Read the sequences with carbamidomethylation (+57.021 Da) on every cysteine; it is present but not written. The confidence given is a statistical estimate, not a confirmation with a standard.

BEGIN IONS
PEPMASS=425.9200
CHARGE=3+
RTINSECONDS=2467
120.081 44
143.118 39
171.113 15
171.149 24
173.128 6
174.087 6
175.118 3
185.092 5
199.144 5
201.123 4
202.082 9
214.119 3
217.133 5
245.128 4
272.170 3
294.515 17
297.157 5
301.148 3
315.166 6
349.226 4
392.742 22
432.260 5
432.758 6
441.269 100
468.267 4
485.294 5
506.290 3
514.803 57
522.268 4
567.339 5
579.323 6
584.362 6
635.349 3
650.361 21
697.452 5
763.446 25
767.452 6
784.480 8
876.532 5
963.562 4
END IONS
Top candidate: VVNSILAFREK [firm]
PTMs: none
Molecular formula: C58H98N16O16
Error: +2.7 ppm
Share of listed intensity explained: 30%
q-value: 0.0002
Protein match: Aminoacylase-1 (ACY1, Q03154)
Protein positions: 222-232
Species: Homo sapiens
Residues whose order the peaks leave open: R9-K11
Interpreted peaks:
  120.08 Imm-F
  763.45 y(6)
  171.15 a(2)
  650.36 y(5)
  579.32 y(4)
  315.17 int NSI
  876.53 y(7)
  297.16 int NSI-H2O
  199.14 b(2)
  432.26 y(3)
  963.56 y(8)
  301.15 int VNS

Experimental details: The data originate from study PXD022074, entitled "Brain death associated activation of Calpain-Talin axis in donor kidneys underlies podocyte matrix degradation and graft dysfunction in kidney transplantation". Derived from Homo sapiens. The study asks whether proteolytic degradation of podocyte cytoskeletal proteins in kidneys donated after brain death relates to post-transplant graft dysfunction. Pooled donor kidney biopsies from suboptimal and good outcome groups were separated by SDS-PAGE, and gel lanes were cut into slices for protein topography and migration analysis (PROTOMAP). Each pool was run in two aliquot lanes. Sample details: run type: fraction series; material: kidney cortex biopsy, pooled; fraction: gel slice 15. The protease used was trypsin. Note that the instrument was Q Exactive HF.